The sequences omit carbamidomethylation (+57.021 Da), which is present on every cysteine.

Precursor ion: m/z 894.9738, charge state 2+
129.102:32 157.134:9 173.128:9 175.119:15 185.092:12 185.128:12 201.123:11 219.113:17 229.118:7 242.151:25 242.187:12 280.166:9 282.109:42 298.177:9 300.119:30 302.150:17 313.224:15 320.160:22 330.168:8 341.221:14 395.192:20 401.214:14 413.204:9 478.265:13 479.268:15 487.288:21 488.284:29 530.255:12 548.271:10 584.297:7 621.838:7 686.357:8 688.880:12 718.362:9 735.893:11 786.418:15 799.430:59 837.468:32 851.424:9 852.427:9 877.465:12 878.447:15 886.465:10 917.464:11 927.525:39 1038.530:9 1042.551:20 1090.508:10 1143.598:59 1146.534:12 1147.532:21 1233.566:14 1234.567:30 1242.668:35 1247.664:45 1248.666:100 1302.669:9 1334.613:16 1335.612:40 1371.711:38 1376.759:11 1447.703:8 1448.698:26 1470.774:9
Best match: DPSLKPLSVSYN[Deamidated]PATAK
Certainty: 0.85
Other contenders: none
PTMs: deamidation on N12 | Monoisotopic mass: 1787.9305 Da | Precursor mass error: +1.4 ppm | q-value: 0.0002 | Observed mass: 1787.933 Da | Residues the ladder does not order: P2-S3, P6-L7, S8-V9, S10-N12, P13-A14, A16-K17
Peak identities:
* 129.102 = y1-H2O
* 185.092 = a2
* 201.123 = y2-NH3
* 282.109 = b3-H2O
* 300.119 = b3
* 395.192 = b4-H2O
* 413.204 = b4
* 487.288 = y5
* 584.297 = y6-H2O
* 688.880 = y13++
* 735.893 = b14++
* 786.418 = b15++
* 837.468 = y16++
* 852.427 = y8
* 886.465 = parent-NH3++
* 1038.530 = y10
* 1248.666 = y12
* 1302.669 = b12
* 1376.759 = y13
* 1470.774 = b14

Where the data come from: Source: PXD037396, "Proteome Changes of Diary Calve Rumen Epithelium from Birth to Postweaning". In terms of species, the sample is from Bos taurus. Recorded for this sample: strain: Holstein; material: rumen epithelium. Digestion of the proteins employed trypsin. The spectra come from Q Exactive HF, and fragmentation was by HCD.